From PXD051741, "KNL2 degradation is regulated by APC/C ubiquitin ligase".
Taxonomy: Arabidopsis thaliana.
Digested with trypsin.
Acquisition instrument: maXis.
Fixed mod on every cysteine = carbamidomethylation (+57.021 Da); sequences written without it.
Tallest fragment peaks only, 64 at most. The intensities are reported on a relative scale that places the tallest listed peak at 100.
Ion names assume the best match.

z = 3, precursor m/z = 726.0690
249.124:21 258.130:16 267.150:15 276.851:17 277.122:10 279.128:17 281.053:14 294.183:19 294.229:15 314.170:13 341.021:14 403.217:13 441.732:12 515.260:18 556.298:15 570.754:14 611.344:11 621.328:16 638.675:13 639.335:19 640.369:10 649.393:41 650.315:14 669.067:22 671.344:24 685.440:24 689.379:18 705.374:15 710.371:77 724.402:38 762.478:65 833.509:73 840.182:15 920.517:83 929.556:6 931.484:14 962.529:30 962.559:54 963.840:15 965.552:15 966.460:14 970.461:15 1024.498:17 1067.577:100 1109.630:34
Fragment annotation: y2 at 294.183; y5 at 649.393; y6 at 762.478; y7 at 833.509; y8 at 962.559; y9 at 1109.630; b6 at 639.335; b7 at 710.371; b9 at 920.517; b10 at 1067.577; b6-18 at 621.328; a6 at 611.344; int(EIA) at 314.170
Peptide: TPTPEIAPLFFEALELLFK
Assignment confidence: high, 99%
Modified residues: none; Molecular formula: C107H162N20O28; Calculated mass: 2175.1867 Da; Bonds covered: 9 of 18; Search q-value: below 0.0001; Order not fixed by the main ion series: T1-I6, P8-L9, E15-L17, F18-K19